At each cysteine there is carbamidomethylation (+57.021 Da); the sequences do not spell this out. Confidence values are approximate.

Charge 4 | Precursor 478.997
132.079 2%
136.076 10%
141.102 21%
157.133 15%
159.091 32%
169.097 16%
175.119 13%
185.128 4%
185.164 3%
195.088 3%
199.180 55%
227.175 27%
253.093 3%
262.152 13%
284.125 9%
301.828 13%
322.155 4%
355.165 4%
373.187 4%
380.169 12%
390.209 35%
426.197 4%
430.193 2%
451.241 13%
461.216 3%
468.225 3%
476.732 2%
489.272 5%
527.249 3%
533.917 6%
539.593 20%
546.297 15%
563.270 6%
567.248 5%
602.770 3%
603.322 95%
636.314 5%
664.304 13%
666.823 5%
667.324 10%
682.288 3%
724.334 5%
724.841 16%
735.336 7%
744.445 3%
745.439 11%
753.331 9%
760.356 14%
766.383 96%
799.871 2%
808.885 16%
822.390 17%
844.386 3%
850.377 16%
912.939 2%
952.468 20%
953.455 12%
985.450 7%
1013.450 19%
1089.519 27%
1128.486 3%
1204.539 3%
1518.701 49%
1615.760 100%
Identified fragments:
175.12	y1
262.15	y2
390.21	y3
489.27	y4
546.30	y5
603.32	y6
766.38	y7
952.47	y8
476.73	y8++
1089.52	y9
1204.54	y10
602.77	y10++
666.82	y11++
724.33	y12++
1518.70	y13
1615.76	y14
227.18	b2
373.19	y3-NH3
468.23	y8-NH3++
799.87	y14-NH3++
199.18	a2
141.10	AP-CO internal
157.13	LA-CO internal
169.10	AP internal
185.13	LA internal
253.09	DH internal
284.13	PAD internal
430.19	ADKD internal
664.30	PADKDH internal
136.08	immonium Y
159.09	immonium W
Matches:
1. LLAPADKDHWYGGVQSR (99%)
Formula: C86H129N25O25
Bonds covered: 15 of 16
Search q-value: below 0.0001
Protein: Peptidase A1 domain-containing protein (SMACR_07843, A0A8S8ZLD4)
Taxon: Sordaria macrospora
Neutral mass: 1911.959 Da
Termini: one end was not made by the enzyme
Stretches of unproven order: none

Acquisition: Species: Sordaria macrospora. The sample: strain: R19027 (wild type); genotype: wild type; genome: PRJNA391581; material: mycelium; time: 7 days; medium: BMM liquid medium; method: trypsin digestion, pH 8. The proteins underwent trypsin digestion.